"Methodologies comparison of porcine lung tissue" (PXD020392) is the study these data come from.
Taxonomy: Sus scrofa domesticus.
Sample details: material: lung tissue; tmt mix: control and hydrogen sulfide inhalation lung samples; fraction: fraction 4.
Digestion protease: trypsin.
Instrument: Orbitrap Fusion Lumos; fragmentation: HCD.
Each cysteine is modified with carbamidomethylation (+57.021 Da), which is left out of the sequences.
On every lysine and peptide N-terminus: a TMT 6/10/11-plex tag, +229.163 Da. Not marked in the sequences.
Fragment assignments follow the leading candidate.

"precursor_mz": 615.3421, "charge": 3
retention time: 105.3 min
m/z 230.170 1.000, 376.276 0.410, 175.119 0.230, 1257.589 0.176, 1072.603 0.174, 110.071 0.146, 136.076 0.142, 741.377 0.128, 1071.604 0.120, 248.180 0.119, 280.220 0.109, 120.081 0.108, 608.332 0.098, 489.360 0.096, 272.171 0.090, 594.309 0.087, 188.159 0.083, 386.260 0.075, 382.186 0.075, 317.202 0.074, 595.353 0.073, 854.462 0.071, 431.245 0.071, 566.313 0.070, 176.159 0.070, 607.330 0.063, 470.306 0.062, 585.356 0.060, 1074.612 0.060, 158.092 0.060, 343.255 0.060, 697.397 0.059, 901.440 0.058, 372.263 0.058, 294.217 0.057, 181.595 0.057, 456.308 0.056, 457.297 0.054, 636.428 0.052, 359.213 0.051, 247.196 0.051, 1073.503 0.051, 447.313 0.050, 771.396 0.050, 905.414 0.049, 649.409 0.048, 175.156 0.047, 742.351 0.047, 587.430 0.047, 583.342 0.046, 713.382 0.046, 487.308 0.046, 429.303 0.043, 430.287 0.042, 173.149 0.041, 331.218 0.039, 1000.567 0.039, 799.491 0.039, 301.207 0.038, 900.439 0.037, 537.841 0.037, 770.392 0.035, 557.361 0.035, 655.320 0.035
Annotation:
* 175.119 = y1
* 655.320 = y5
* 742.351 = y6
* 905.414 = y7
* 1073.503 = y9
* 1257.589 = y11
* 587.430 = b1
* 294.217 = b1++
* 386.260 = b3++
* 470.306 = b5++
* 595.353 = b7++
* 697.397 = b9++
* 158.092 = y1-NH3
* 120.081 = Imm-F
* 136.076 = Imm-Y
* 230.170 = intact tag
Best hit: KPSPAYSFGFER
P(correct): 99%
Lower-ranked matches: -
PTMs: only the fixed ones
Molecular formula: C81[13C]8H132N18[15N]2O22
Theoretical neutral mass: 1843.0034 Da
Bond coverage: 7 of 11
Source protein: Zinc transporter 6 (SLC30A6, A0A8D0PDD1)
Residues: 92-103
Protein's organism: Sus scrofa
Observed mass: 1843.004 Da
Residues whose order the peaks leave open: P2-S3, P4-A5, F8-G9, F10-E11